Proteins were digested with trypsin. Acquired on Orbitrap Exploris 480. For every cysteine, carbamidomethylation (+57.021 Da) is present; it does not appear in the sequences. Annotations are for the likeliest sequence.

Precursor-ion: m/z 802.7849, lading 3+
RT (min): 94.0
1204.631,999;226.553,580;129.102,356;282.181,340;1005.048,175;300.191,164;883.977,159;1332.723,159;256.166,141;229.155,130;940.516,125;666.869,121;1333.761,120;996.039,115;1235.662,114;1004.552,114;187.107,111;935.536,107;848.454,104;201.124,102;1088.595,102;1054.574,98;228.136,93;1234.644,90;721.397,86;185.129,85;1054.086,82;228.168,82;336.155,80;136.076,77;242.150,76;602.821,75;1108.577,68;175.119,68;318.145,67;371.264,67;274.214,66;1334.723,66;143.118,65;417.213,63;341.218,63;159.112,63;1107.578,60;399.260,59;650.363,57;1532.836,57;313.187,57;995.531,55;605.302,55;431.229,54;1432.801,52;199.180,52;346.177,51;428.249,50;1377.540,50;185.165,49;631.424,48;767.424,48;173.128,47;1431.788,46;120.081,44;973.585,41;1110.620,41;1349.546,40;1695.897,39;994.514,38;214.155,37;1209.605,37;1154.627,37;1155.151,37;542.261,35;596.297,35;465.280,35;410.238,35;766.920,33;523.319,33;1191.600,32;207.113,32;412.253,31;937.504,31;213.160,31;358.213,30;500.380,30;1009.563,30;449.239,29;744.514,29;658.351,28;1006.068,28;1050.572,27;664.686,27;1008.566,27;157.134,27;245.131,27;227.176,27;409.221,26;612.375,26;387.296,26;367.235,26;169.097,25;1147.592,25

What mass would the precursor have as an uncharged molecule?
Mass (neutral) 2405.333 Da, computed as (m/z − 1.00728) × 3.

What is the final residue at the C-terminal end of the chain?
Arginine, i.e. R.

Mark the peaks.
  175.119 y1 +R
  409.221 y3 +AY
  650.363 y5 +QI
  721.397 y6 +A
  935.536 y8 +TL
  1050.572 y9 +D
  1107.578 y10 +G
  1204.631 y11 +P
  602.821 y11 2+
  1332.723 y12 +K
  666.869 y12 2+
  1431.788 y13 +V
  1532.836 y14 +T
  766.920 y14 2+
  1695.897 y15 +Y
  848.454 y15 2+
  883.977 y16 2+ +A
  940.516 y17 2+ +L
  1004.552 y18 2+ +Q
  1054.086 y19 2+ +V
  1110.620 y20 2+ +L
  187.107 b2 +VS
  300.191 b3 +L
  399.260 b4 +V
  658.351 y12-NH3 2+
  995.531 y18-H2O 2+
  996.039 y18-NH3 2+
  169.097 b2-H2O
  282.181 b3-H2O
  159.112 a2
  371.264 a4
  157.134 internal-LA-CO
  173.128 internal-SL-CO
  185.129 internal-LA
  185.165 internal-LV-CO
  201.124 internal-SL
  213.160 internal-LV
  214.155 internal-QL-CO
  228.136 internal-VQ
  242.150 internal-QL
  313.187 internal-QLA
  318.145 internal-AYT-H2O
  336.155 internal-AYT
  341.218 internal-LVQ
  412.253 internal-VQLA
  428.249 internal-SLVQ
  449.239 internal-LAYT
  136.076 Y immonium
  767.424 y14 2+ isotope
  1005.048 y18 2+ isotope
  1108.577 y10 isotope
  1432.801 y13 isotope

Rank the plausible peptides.
VSLVQLAYTVKPGDTLAQIAYR
Conf.: high, 99%